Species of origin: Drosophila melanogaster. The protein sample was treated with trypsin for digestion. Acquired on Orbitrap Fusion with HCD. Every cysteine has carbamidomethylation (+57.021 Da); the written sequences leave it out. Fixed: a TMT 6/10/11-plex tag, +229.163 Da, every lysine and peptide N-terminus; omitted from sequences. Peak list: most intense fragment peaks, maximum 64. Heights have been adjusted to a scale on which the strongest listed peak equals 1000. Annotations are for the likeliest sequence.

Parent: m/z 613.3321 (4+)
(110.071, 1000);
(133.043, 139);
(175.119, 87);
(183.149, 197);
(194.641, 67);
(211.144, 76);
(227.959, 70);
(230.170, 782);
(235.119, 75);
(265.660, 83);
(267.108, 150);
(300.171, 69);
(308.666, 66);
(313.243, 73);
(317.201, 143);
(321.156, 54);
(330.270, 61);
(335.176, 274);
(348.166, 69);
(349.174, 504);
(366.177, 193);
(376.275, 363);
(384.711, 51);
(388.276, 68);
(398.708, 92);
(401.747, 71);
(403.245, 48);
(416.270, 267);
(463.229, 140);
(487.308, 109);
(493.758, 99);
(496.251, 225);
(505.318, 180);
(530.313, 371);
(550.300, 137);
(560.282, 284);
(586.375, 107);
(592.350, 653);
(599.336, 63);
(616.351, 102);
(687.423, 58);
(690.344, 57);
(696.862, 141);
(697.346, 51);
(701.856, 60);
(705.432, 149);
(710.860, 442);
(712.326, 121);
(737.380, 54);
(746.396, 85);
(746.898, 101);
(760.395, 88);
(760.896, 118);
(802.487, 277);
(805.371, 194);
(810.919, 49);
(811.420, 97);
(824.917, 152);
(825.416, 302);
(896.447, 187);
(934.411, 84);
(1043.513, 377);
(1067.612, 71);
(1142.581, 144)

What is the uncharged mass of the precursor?
From (m/z − 1.00728) × 4 we get 2449.299 Da.

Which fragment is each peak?
y1 +K (376.28); y2 +E (505.32); y3 +S (592.35); y4 +L (705.43); y5 +P (802.49); y5^2+ (401.75); b1 +S (317.20); b2 +V (416.27); b3 +N (530.31); b4 +C (690.34); b5 +D (805.37); b6 +E (934.41); b8^2+ +EK (710.86); b9^2+ +V (760.40); b10^2+ +E (824.92); y2-18 (487.31); y4-18 (687.42); b8-18^2+ (701.86); a2 (388.28); int(EKV) (586.38); int(EEK) (616.35); immonium C(cam) (133.04); cleaved tag (230.17); b9^2+ isotope (760.90)

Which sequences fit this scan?
  SVNCDEEKVEPLSEK - 0.99

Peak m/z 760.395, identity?
mz=760.395; ion=b9^2+; description=the first 9 residues (SVNCDEEKV), charge 2+

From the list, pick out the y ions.
y1, y2, y3, y4 and y5.